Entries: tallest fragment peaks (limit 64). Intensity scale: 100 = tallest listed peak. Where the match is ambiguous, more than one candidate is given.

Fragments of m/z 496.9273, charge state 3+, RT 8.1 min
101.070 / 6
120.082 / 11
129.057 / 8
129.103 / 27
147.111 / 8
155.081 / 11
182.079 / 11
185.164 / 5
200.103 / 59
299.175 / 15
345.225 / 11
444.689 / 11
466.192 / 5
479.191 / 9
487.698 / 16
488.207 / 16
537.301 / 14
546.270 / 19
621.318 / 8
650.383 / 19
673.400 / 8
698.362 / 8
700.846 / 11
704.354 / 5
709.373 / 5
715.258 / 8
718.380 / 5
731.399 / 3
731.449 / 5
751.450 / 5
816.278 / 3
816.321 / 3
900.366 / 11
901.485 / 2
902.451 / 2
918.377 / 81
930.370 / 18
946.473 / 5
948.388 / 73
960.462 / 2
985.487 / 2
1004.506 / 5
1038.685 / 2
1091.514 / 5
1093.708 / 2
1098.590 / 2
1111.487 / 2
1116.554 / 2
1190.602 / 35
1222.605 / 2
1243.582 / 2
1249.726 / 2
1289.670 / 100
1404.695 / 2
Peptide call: AQVVSSDEKEAGLR
Certainty: 0.99
Formula: C61H105N19O24
Error: +1.4 ppm
Explained intensity: 37%
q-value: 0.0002
Interpreted peaks: 345.225 [y3], 673.400 [y6], 1004.506 [y9], 546.270 [y10^2], 1190.602 [y11], 1289.670 [y12], 709.373 [y13^2], 200.103 [b2], 299.175 [b3], 101.070 [imm(Q)]

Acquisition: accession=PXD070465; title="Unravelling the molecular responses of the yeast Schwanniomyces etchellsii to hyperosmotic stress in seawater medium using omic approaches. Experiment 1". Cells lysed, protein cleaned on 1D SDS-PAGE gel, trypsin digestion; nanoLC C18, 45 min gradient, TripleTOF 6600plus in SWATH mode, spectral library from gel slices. Enzyme: trypsin. For these measurements the instrument was TripleTOF 6600+.